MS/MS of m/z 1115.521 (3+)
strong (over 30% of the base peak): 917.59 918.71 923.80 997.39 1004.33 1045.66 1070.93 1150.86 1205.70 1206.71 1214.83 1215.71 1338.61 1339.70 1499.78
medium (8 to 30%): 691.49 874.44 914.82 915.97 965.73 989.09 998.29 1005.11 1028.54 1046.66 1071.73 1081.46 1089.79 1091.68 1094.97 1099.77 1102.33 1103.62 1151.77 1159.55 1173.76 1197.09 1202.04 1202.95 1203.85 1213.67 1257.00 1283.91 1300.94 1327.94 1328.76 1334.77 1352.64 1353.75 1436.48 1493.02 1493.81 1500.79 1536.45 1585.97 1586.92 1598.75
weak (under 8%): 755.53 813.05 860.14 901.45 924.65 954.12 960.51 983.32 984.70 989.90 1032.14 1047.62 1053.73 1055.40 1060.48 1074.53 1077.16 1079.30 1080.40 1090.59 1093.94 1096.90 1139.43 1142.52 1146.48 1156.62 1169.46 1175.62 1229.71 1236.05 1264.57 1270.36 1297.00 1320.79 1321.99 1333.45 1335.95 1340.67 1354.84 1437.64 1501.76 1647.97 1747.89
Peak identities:
| m/z | ion |
|---|---|
| 691.49 | y_6 |
| 755.53 | b_6 |
| 914.82 | b_16-H2O++ |
| 917.59 | y_8 |
| 918.71 | y_8 iso1 |
| 923.80 | b_16++ |
| 997.39 | b_17++ |
| 1004.33 | y_17++ |
| 1028.54 | y_9-NH3 |
| 1045.66 | y_9 |
| 1046.66 | y_9 iso1 |
| 1070.93 | b_18++ |
| 1150.86 | b_19++ |
| 1205.70 | y_10 |
| 1206.71 | y_10 iso1 |
| 1214.83 | b_20++ |
| 1320.79 | b_11-H2O |
| 1321.99 | b_11-H2O iso1 |
| 1327.94 | b_22++ |
| 1334.77 | y_11-H2O |
| 1335.95 | y_11-H2O iso1 |
| 1338.61 | b_11 |
| 1339.70 | b_11 iso1 |
| 1352.64 | y_11 |
| 1353.75 | y_11 iso1 |
| 1436.48 | b_24++ |
| 1493.02 | b_25++ |
| 1499.78 | y_12 |
| 1500.79 | y_12 iso1 |
| 1536.45 | b_26++ |
| 1585.97 | b_27++ |
| 1598.75 | y_13 |
| 1647.97 | b_14 |
Best candidate: YPLEDHPEFPLPPDVVFFC[Carbamidomethyl]QPEGC[Carbamidomethyl]LSVR (90%)
Modified residues: carbamidomethylation on C19 and carbamidomethylation on C24
Formula: C154H222N36O44S2
Theoretical neutral mass: 3343.5682 Da
Explained intensity: 61%
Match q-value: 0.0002
Taxon: Mus musculus

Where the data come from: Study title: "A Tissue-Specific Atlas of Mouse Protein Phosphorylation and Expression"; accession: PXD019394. Sample from Mus musculus. Tissue protein extracts separated by SDS-PAGE (65 µg), gel slices digested in-gel with trypsin; phosphopeptides enriched by SCX fractionation and IMAC; LC-MS/MS on LTQ-Velos-Orbitrap. The sample: run type: fraction series; material: brain; extract: whole proteome, in-gel tryptic digest; fraction: 3. Proteins were cut into peptides with trypsin. The spectra were recorded with CID fragmentation. Fragments were measured at unit resolution, so match them within 0.5 m/z.